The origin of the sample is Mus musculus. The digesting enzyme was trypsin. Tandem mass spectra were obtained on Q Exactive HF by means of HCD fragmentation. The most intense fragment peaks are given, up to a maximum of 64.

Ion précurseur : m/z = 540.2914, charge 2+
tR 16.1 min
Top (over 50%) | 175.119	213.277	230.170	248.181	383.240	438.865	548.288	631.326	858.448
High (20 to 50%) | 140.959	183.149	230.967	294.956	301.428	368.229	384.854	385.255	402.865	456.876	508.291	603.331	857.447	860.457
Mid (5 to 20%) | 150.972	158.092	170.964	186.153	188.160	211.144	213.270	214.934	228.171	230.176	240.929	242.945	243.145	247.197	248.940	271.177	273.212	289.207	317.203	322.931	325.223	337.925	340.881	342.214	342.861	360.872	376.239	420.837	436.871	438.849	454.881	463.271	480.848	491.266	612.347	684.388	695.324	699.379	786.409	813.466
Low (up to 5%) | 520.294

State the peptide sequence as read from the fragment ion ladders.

For precursor m/z 540.2914 and charge 2+: neutral mass 1078.568 Da.

Starting from a proton (1.007), the b series reads from the N-terminus:
b1 317.203: +316.196 = S with the terminal +229.16
b3 491.266: +174.063 = tentatively S + S
b4 548.288: +57.022 = G
b5 695.324: +147.036 = M(+15.99)
From the last b ion to the whole peptide (MH+, less water): 366.24 = residues not identified by this step

Combined: [TMT6plex]-S{174.063}GM[Oxidation]{366.24}. These steps give only the mass of each gap.

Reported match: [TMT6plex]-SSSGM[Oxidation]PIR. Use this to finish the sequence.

174.063 Da is SS, whose residues add up to 174.064.
366.24 Da is PIR, whose residues add up to 366.238.
The peptide's calculated mass is 1078.564 Da.

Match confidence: 0.98
Peak identities: 158.09 = y1-NH3 | 175.12 = y1 | 230.17 = tag ion | 271.18 = y2-NH3 | 289.21 = a1 | 317.20 = b1 | 368.23 = y3-NH3 | 376.24 = a2 | 385.26 = y3 | 463.27 = a3 | 491.27 = b3 | 508.29 = parent-CH4SO++ | 520.29 = a4 | 548.29 = b4 | 612.35 = y6-CH4SO | 631.33 = b5-CH4SO | 695.32 = b5 | 699.38 = y7-CH4SO